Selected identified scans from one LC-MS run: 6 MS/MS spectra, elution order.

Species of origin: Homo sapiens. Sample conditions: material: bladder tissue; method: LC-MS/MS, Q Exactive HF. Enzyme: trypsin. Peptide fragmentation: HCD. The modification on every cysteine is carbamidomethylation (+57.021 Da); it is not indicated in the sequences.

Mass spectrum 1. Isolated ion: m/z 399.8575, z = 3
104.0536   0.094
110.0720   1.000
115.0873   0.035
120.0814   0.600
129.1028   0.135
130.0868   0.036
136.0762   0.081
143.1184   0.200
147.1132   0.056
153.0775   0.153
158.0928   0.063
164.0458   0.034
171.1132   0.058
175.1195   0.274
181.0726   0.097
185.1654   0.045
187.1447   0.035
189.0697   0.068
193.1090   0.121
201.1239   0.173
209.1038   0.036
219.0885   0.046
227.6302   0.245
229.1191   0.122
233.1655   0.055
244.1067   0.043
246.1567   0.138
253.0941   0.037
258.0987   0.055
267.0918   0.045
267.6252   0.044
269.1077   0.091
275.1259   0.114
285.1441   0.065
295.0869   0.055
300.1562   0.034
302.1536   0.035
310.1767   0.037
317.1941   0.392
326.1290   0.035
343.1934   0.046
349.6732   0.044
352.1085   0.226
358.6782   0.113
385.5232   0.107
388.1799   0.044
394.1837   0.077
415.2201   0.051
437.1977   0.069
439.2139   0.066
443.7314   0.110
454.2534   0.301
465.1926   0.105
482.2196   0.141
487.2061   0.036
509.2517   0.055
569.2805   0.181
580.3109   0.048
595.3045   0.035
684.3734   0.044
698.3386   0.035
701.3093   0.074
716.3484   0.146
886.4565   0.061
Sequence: (carb)-HMGLFDHAAR, 99%
Mods: carbamylation on the N-terminus
Theoretical neutral mass: 1196.5509 Da
Protein's organism: Homo sapiens
Precursor neutral mass: 1196.551 Da
Order not fixed by the main ion series: none
Peak identities:
104.0536   0.094 [imm M]
110.0720   1.000 [imm H]
115.0873   0.035 [unassigned]
120.0814   0.600 [imm F]
129.1028   0.135 [unassigned]
130.0868   0.036 [unassigned]
136.0762   0.081 [unassigned]
143.1184   0.200 [int. GL-CO]
147.1132   0.056 [unassigned]
153.0775   0.153 [a1]
158.0928   0.063 [y1-NH3]
164.0458   0.034 [unassigned]
171.1132   0.058 [int. GL]
175.1195   0.274 [y1]
181.0726   0.097 [b1]
185.1654   0.045 [unassigned]
187.1447   0.035 [unassigned]
189.0697   0.068 [int. MG]
193.1090   0.121 [unassigned]
201.1239   0.173 [unassigned]
209.1038   0.036 [int. HA]
219.0885   0.046 [unassigned]
227.6302   0.245 [y4++]
229.1191   0.122 [unassigned]
233.1655   0.055 [unassigned]
244.1067   0.043 [unassigned]
246.1567   0.138 [y2]
253.0941   0.037 [int. DH]
258.0987   0.055 [unassigned]
267.0918   0.045 [unassigned]
267.6252   0.044 [unassigned]
269.1077   0.091 [unassigned]
275.1259   0.114 [unassigned]
285.1441   0.065 [y5++]
295.0869   0.055 [unassigned]
300.1562   0.034 [unassigned]
302.1536   0.035 [int. MGL]
310.1767   0.037 [unassigned]
317.1941   0.392 [y3]
326.1290   0.035 [unassigned]
343.1934   0.046 [unassigned]
349.6732   0.044 [y6-H2O++]
352.1085   0.226 [unassigned]
358.6782   0.113 [y6++]
385.5232   0.107 [unassigned]
388.1799   0.044 [unassigned]
394.1837   0.077 [prec-NH3+++]
415.2201   0.051 [y7++]
437.1977   0.069 [unassigned]
439.2139   0.066 [unassigned]
443.7314   0.110 [y8++]
454.2534   0.301 [y4]
465.1926   0.105 [unassigned]
482.2196   0.141 [b4]
487.2061   0.036 [unassigned]
509.2517   0.055 [y9++]
569.2805   0.181 [y5]
580.3109   0.048 [unassigned]
595.3045   0.035 [unassigned]
684.3734   0.044 [unassigned]
698.3386   0.035 [y6-H2O]
701.3093   0.074 [unassigned]
716.3484   0.146 [y6]
886.4565   0.061 [y8]

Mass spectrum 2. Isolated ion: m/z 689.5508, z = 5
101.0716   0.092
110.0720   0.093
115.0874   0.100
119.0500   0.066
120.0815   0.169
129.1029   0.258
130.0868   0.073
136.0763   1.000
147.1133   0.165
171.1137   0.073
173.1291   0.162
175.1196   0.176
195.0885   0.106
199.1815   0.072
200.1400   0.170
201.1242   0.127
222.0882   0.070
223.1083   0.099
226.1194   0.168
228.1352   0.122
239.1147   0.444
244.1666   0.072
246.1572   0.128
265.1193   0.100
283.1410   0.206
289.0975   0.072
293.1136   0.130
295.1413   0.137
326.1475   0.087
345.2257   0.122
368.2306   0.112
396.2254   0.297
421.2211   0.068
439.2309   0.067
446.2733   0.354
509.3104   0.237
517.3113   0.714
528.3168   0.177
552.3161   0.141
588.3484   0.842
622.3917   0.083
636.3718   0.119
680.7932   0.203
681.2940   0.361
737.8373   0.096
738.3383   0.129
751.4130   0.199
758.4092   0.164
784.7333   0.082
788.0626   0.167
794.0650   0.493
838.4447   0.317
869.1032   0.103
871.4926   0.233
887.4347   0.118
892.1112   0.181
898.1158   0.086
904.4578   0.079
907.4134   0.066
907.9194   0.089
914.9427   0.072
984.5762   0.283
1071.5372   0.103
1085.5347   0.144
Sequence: THSLLGSGTTEENKENDLRPSLPQSYAATVAR picked at isotope +1, 90%
Mods: none
Theoretical neutral mass: 3441.7124 Da
Protein's organism: Homo sapiens
Precursor neutral mass: 3442.718 Da (M+1 peak)
Order not fixed by the main ion series: T1-H2, G6-D17, L18-L22, P23-Q24
Peak identities:
101.0716   0.092 [imm Q]
110.0720   0.093 [imm H]
115.0874   0.100 [unassigned]
119.0500   0.066 [unassigned]
120.0815   0.169 [unassigned]
129.1029   0.258 [unassigned]
130.0868   0.073 [unassigned]
136.0763   1.000 [imm Y]
147.1133   0.165 [unassigned]
171.1137   0.073 [int. LG]
173.1291   0.162 [int. SL-CO]
175.1196   0.176 [y1]
195.0885   0.106 [unassigned]
199.1815   0.072 [unassigned]
200.1400   0.170 [unassigned]
201.1242   0.127 [int. SL]
222.0882   0.070 [unassigned]
223.1083   0.099 [unassigned]
226.1194   0.168 [int. PQ]
228.1352   0.122 [unassigned]
239.1147   0.444 [b2]
244.1666   0.072 [unassigned]
246.1572   0.128 [y2]
265.1193   0.100 [unassigned]
283.1410   0.206 [unassigned]
289.0975   0.072 [unassigned]
293.1136   0.130 [unassigned]
295.1413   0.137 [unassigned]
326.1475   0.087 [b3]
345.2257   0.122 [y3]
368.2306   0.112 [unassigned]
396.2254   0.297 [unassigned]
421.2211   0.068 [b4-H2O]
439.2309   0.067 [b4]
446.2733   0.354 [y4]
509.3104   0.237 [unassigned]
517.3113   0.714 [y5]
528.3168   0.177 [unassigned]
552.3161   0.141 [b5]
588.3484   0.842 [y6]
622.3917   0.083 [unassigned]
636.3718   0.119 [unassigned]
680.7932   0.203 [unassigned]
681.2940   0.361 [unassigned]
737.8373   0.096 [unassigned]
738.3383   0.129 [unassigned]
751.4130   0.199 [y7]
758.4092   0.164 [unassigned]
784.7333   0.082 [unassigned]
788.0626   0.167 [unassigned]
794.0650   0.493 [b22+++]
838.4447   0.317 [y8]
869.1032   0.103 [b24+++]
871.4926   0.233 [unassigned]
887.4347   0.118 [unassigned]
892.1112   0.181 [unassigned]
898.1158   0.086 [b25+++]
904.4578   0.079 [unassigned]
907.4134   0.066 [b17++]
907.9194   0.089 [b17++ 13C]
914.9427   0.072 [unassigned]
984.5762   0.283 [unassigned]
1071.5372   0.103 [unassigned]
1085.5347   0.144 [unassigned]

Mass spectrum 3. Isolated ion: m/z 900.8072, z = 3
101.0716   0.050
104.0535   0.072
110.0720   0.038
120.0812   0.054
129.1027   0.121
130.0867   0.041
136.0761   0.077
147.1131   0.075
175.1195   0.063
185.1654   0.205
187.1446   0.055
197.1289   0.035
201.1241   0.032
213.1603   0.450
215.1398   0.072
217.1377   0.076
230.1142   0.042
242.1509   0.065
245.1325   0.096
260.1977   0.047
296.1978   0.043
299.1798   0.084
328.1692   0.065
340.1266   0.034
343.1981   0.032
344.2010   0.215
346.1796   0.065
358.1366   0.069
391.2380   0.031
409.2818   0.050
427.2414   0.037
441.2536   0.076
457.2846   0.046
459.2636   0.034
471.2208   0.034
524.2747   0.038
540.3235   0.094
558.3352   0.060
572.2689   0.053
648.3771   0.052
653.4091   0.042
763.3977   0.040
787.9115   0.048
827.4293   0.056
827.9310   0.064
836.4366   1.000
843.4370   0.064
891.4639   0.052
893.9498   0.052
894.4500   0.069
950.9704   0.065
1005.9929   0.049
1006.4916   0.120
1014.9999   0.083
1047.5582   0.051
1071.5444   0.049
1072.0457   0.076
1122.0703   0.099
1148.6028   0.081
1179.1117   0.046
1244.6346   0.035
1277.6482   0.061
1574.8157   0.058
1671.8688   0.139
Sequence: VLMLTLQNDPPSLETGVQDKEMLK picked at isotope +1, 90%
Mods: none
Theoretical neutral mass: 2698.3921 Da
Protein's organism: Homo sapiens
Precursor neutral mass: 2699.400 Da (M+1 peak)
Order not fixed by the main ion series: V1-L2, P11-L13, G16-V17, K20-E21
Peak identities:
101.0716   0.050 [imm Q]
104.0535   0.072 [imm M]
110.0720   0.038 [unassigned]
120.0812   0.054 [unassigned]
129.1027   0.121 [y1-H2O]
130.0867   0.041 [y1-NH3]
136.0761   0.077 [unassigned]
147.1131   0.075 [y1]
175.1195   0.063 [unassigned]
185.1654   0.205 [a2]
187.1446   0.055 [int. LT-CO]
197.1289   0.035 [int. LT-H2O]
201.1241   0.032 [int. SL]
213.1603   0.450 [b2]
215.1398   0.072 [int. LT]
217.1377   0.076 [int. LM-CO]
230.1142   0.042 [unassigned]
242.1509   0.065 [int. LQ]
245.1325   0.096 [int. LM]
260.1977   0.047 [y2]
296.1978   0.043 [unassigned]
299.1798   0.084 [unassigned]
328.1692   0.065 [int. MLT-H2O]
340.1266   0.034 [unassigned]
343.1981   0.032 [int. TLQ]
344.2010   0.215 [b3]
346.1796   0.065 [int. MLT]
358.1366   0.069 [int. QND]
391.2380   0.031 [y3]
409.2818   0.050 [unassigned]
427.2414   0.037 [unassigned]
441.2536   0.076 [unassigned]
457.2846   0.046 [b4]
459.2636   0.034 [int. LMLT]
471.2208   0.034 [int. LQND]
524.2747   0.038 [int. PPSLE]
540.3235   0.094 [b5-H2O]
558.3352   0.060 [b5]
572.2689   0.053 [unassigned]
648.3771   0.052 [y5]
653.4091   0.042 [b6-H2O]
763.3977   0.040 [y6]
787.9115   0.048 [y14++]
827.4293   0.056 [y15-H2O++]
827.9310   0.064 [y15-NH3++]
836.4366   1.000 [y15++]
843.4370   0.064 [unassigned]
891.4639   0.052 [y7]
893.9498   0.052 [y16++]
894.4500   0.069 [y16++ 13C]
950.9704   0.065 [y17++]
1005.9929   0.049 [y18-H2O++]
1006.4916   0.120 [y18-NH3++]
1014.9999   0.083 [y18++]
1047.5582   0.051 [y9]
1071.5444   0.049 [y19++]
1072.0457   0.076 [y19++ 13C]
1122.0703   0.099 [y20++]
1148.6028   0.081 [y10]
1179.1117   0.046 [unassigned]
1244.6346   0.035 [unassigned]
1277.6482   0.061 [y11]
1574.8157   0.058 [y14]
1671.8688   0.139 [y15]

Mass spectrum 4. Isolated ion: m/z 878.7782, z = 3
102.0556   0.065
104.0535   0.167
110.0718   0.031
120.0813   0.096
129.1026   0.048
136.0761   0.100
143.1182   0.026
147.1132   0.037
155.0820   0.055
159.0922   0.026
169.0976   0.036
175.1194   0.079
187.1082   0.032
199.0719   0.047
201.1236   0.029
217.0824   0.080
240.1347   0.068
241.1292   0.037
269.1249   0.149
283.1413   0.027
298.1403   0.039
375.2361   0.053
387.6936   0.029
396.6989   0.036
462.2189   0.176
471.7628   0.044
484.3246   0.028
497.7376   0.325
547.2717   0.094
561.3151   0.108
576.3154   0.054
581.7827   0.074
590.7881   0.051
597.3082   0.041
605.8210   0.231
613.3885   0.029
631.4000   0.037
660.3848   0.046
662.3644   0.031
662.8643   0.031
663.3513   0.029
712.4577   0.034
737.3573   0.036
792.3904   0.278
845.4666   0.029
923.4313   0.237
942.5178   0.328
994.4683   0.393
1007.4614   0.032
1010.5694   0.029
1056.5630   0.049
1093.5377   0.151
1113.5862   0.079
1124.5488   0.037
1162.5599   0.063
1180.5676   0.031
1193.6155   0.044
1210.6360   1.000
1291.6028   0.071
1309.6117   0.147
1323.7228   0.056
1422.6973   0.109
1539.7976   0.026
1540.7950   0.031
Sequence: (ac)-HGLEVSEMAVSELPGNPNAVWTVR, 90%
Mods: acetylation on the N-terminus
Theoretical neutral mass: 2633.2908 Da
Protein's organism: Homo sapiens
Precursor neutral mass: 2633.313 Da
Order not fixed by the main ion series: H1-V10, S11-E12, N18-A19, T22-V23
Peak identities:
102.0556   0.065 [imm E]
104.0535   0.167 [imm M]
110.0718   0.031 [imm H]
120.0813   0.096 [unassigned]
129.1026   0.048 [unassigned]
136.0761   0.100 [unassigned]
143.1182   0.026 [unassigned]
147.1132   0.037 [unassigned]
155.0820   0.055 [int. PG]
159.0922   0.026 [imm W]
169.0976   0.036 [int. VS-H2O]
175.1194   0.079 [y1]
187.1082   0.032 [int. VS]
199.0719   0.047 [int. SE-H2O]
201.1236   0.029 [int. TV]
217.0824   0.080 [int. SE]
240.1347   0.068 [unassigned]
241.1292   0.037 [unassigned]
269.1249   0.149 [int. PGN]
283.1413   0.027 [int. PNA]
298.1403   0.039 [unassigned]
375.2361   0.053 [y3]
387.6936   0.029 [unassigned]
396.6989   0.036 [unassigned]
462.2189   0.176 [unassigned]
471.7628   0.044 [y8++]
484.3246   0.028 [unassigned]
497.7376   0.325 [unassigned]
547.2717   0.094 [unassigned]
561.3151   0.108 [y4]
576.3154   0.054 [unassigned]
581.7827   0.074 [unassigned]
590.7881   0.051 [unassigned]
597.3082   0.041 [y11-NH3++]
605.8210   0.231 [y11++]
613.3885   0.029 [unassigned]
631.4000   0.037 [unassigned]
660.3848   0.046 [y5]
662.3644   0.031 [y12++]
662.8643   0.031 [y12++ 13C]
663.3513   0.029 [unassigned]
712.4577   0.034 [unassigned]
737.3573   0.036 [unassigned]
792.3904   0.278 [unassigned]
845.4666   0.029 [y7]
923.4313   0.237 [unassigned]
942.5178   0.328 [y8]
994.4683   0.393 [unassigned]
1007.4614   0.032 [unassigned]
1010.5694   0.029 [unassigned]
1056.5630   0.049 [y9]
1093.5377   0.151 [unassigned]
1113.5862   0.079 [y10]
1124.5488   0.037 [unassigned]
1162.5599   0.063 [unassigned]
1180.5676   0.031 [unassigned]
1193.6155   0.044 [y11-NH3]
1210.6360   1.000 [y11]
1291.6028   0.071 [unassigned]
1309.6117   0.147 [unassigned]
1323.7228   0.056 [y12]
1422.6973   0.109 [unassigned]
1539.7976   0.026 [y14]
1540.7950   0.031 [y14 13C]

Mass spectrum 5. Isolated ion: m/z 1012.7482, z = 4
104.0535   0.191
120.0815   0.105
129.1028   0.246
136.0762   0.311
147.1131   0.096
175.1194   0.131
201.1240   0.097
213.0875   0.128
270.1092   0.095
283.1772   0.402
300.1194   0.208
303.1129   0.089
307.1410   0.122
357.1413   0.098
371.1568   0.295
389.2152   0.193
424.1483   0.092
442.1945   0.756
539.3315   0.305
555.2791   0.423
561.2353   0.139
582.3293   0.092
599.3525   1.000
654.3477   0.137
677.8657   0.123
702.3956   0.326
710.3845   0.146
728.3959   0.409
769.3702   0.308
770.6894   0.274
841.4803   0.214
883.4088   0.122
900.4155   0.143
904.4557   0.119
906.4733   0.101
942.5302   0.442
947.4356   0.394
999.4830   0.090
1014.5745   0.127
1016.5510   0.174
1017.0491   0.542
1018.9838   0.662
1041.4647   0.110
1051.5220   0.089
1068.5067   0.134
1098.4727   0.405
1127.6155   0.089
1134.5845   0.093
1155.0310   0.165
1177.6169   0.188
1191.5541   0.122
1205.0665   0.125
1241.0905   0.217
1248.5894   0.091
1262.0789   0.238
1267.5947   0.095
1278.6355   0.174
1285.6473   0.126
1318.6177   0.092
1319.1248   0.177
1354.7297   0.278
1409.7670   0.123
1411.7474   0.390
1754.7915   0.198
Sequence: MEDGKPVWAPHPTDGFQMGNIVDIGPDSLTIEPLNQK picked at isotope +1, 90%
Mods: none
Theoretical neutral mass: 4045.9554 Da
Protein's organism: Homo sapiens
Precursor neutral mass: 4046.964 Da (M+1 peak)
Order not fixed by the main ion series: M1-K5, P6-H11, P12-F16, M18-G19, N20-I21, V22-D23, P26-L29, P33-L34, N35-Q36
Peak identities:
104.0535   0.191 [imm M]
120.0815   0.105 [imm F]
129.1028   0.246 [y1-H2O]
136.0762   0.311 [unassigned]
147.1131   0.096 [y1]
175.1194   0.131 [unassigned]
201.1240   0.097 [unassigned]
213.0875   0.128 [unassigned]
270.1092   0.095 [int. GPD]
283.1772   0.402 [int. GKP]
300.1194   0.208 [int. PDS]
303.1129   0.089 [int. MGN]
307.1410   0.122 [unassigned]
357.1413   0.098 [int. GPDS]
371.1568   0.295 [int. PTDG]
389.2152   0.193 [y3]
424.1483   0.092 [unassigned]
442.1945   0.756 [unassigned]
539.3315   0.305 [unassigned]
555.2791   0.423 [unassigned]
561.2353   0.139 [b5]
582.3293   0.092 [y5-NH3]
599.3525   1.000 [y5]
654.3477   0.137 [unassigned]
677.8657   0.123 [y12++]
702.3956   0.326 [unassigned]
710.3845   0.146 [y6-H2O]
728.3959   0.409 [y6]
769.3702   0.308 [unassigned]
770.6894   0.274 [unassigned]
841.4803   0.214 [y7]
883.4088   0.122 [b16++]
900.4155   0.143 [unassigned]
904.4557   0.119 [unassigned]
906.4733   0.101 [unassigned]
942.5302   0.442 [y8]
947.4356   0.394 [b17++]
999.4830   0.090 [unassigned]
1014.5745   0.127 [unassigned]
1016.5510   0.174 [unassigned]
1017.0491   0.542 [unassigned]
1018.9838   0.662 [unassigned]
1041.4647   0.110 [b19++]
1051.5220   0.089 [unassigned]
1068.5067   0.134 [unassigned]
1098.4727   0.405 [unassigned]
1127.6155   0.089 [unassigned]
1134.5845   0.093 [unassigned]
1155.0310   0.165 [b21++]
1177.6169   0.188 [unassigned]
1191.5541   0.122 [unassigned]
1205.0665   0.125 [unassigned]
1241.0905   0.217 [unassigned]
1248.5894   0.091 [b11]
1262.0789   0.238 [b23++]
1267.5947   0.095 [unassigned]
1278.6355   0.174 [unassigned]
1285.6473   0.126 [unassigned]
1318.6177   0.092 [b24++]
1319.1248   0.177 [b24++ 13C]
1354.7297   0.278 [y12]
1409.7670   0.123 [unassigned]
1411.7474   0.390 [y13]
1754.7915   0.198 [unassigned]

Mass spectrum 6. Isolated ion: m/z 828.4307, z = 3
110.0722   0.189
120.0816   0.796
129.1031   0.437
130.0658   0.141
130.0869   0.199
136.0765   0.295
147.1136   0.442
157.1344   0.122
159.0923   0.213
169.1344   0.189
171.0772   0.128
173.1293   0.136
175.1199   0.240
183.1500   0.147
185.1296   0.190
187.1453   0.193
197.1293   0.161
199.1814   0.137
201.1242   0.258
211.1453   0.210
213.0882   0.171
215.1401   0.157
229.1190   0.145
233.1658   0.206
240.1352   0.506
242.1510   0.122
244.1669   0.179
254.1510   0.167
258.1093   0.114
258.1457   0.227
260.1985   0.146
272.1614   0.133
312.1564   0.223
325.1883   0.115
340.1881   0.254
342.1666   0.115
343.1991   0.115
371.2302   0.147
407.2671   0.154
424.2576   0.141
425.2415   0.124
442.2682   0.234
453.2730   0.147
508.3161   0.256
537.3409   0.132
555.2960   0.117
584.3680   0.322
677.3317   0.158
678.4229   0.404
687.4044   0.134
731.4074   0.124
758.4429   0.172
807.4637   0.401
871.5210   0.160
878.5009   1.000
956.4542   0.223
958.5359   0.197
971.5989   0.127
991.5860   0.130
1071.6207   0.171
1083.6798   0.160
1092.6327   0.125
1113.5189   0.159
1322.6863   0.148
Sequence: GTVLALTENNFDDTIAEGITFIK picked at isotope +1, 90%
Mods: none
Theoretical neutral mass: 2481.2639 Da
Protein's organism: Homo sapiens
Precursor neutral mass: 2482.270 Da (M+1 peak)
Order not fixed by the main ion series: G1-V3, L6-F11, G18-I19
Peak identities:
110.0722   0.189 [unassigned]
120.0816   0.796 [imm F]
129.1031   0.437 [y1-H2O]
130.0658   0.141 [unassigned]
130.0869   0.199 [y1-NH3]
136.0765   0.295 [unassigned]
147.1136   0.442 [y1]
157.1344   0.122 [int. LA-CO]
159.0923   0.213 [unassigned]
169.1344   0.189 [unassigned]
171.0772   0.128 [unassigned]
173.1293   0.136 [int. TV-CO]
175.1199   0.240 [unassigned]
183.1500   0.147 [unassigned]
185.1296   0.190 [int. LA]
187.1453   0.193 [int. LT-CO]
197.1293   0.161 [int. LT-H2O]
199.1814   0.137 [unassigned]
201.1242   0.258 [int. TV]
211.1453   0.210 [unassigned]
213.0882   0.171 [unassigned]
215.1401   0.157 [int. LT]
229.1190   0.145 [unassigned]
233.1658   0.206 [unassigned]
240.1352   0.506 [b3-H2O]
242.1510   0.122 [unassigned]
244.1669   0.179 [unassigned]
254.1510   0.167 [int. GIT-H2O]
258.1093   0.114 [int. AEG]
258.1457   0.227 [b3]
260.1985   0.146 [y2]
272.1614   0.133 [int. GIT]
312.1564   0.223 [unassigned]
325.1883   0.115 [unassigned]
340.1881   0.254 [unassigned]
342.1666   0.115 [unassigned]
343.1991   0.115 [unassigned]
371.2302   0.147 [b4]
407.2671   0.154 [y3]
424.2576   0.141 [b5-H2O]
425.2415   0.124 [unassigned]
442.2682   0.234 [b5]
453.2730   0.147 [unassigned]
508.3161   0.256 [y4]
537.3409   0.132 [b6-H2O]
555.2960   0.117 [unassigned]
584.3680   0.322 [unassigned]
677.3317   0.158 [unassigned]
678.4229   0.404 [y6]
687.4044   0.134 [unassigned]
731.4074   0.124 [unassigned]
758.4429   0.172 [unassigned]
807.4637   0.401 [y7]
871.5210   0.160 [unassigned]
878.5009   1.000 [y8]
956.4542   0.223 [unassigned]
958.5359   0.197 [unassigned]
971.5989   0.127 [unassigned]
991.5860   0.130 [y9]
1071.6207   0.171 [unassigned]
1083.6798   0.160 [unassigned]
1092.6327   0.125 [y10]
1113.5189   0.159 [unassigned]
1322.6863   0.148 [y12]